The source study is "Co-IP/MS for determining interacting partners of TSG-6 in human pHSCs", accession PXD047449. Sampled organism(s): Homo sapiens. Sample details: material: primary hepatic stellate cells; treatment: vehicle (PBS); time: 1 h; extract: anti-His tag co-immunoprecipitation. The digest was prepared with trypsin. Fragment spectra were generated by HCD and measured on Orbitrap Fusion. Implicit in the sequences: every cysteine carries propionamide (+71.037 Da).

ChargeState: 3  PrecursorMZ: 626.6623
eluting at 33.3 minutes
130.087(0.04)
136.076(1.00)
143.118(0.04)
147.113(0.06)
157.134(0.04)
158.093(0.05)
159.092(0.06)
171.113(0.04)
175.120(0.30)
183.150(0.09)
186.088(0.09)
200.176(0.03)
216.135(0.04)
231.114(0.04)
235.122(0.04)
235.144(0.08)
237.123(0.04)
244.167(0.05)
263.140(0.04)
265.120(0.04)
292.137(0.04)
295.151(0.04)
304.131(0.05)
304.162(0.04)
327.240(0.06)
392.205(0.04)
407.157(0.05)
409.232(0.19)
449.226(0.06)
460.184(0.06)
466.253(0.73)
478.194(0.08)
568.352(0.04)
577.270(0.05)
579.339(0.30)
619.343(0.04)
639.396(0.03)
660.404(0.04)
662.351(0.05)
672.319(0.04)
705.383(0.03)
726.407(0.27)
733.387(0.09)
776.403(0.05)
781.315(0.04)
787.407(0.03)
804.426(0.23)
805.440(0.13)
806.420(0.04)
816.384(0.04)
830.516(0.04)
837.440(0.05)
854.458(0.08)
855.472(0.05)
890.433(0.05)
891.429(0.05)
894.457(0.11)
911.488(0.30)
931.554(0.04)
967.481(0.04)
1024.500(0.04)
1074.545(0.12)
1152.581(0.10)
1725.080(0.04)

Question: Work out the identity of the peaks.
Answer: 175.12 y1, 409.23 y3, 466.25 y4, 579.34 y5, 726.41 y6, 854.46 y7, 911.49 y8, 1074.55 y9, 327.24 b3, 619.34 b5, 733.39 b6, 804.43 b7, 967.48 b8, 1024.50 b9, 1152.58 b10, 158.09 y1-17, 295.15 y2-17, 392.21 y3-17, 449.23 y4-17, 837.44 y7-17, 894.46 y8-17, 787.41 b7-17, 200.18 a2, 143.12 int. IG-28, 171.11 int. IG, 186.09 int. NA, 235.14 int. VY-28, 263.14 int. VY, 407.16 int. YEN, 478.19 int. YENA, 136.08 immonium Y

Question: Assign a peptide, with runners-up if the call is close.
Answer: KVVYENAYGQFIGPHR
Probability correct: 0.99
Other possibilities: none in contention

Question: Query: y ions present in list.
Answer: y1, y3, y4, y5, y6, y7, y8 and y9.

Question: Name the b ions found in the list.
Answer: b3, b5, b6, b7, b8, b9 and b10.

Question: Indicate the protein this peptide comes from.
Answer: Thioredoxin reductase 1, cytoplasmic (TXNRD1, Q16881), residues 274 to 289.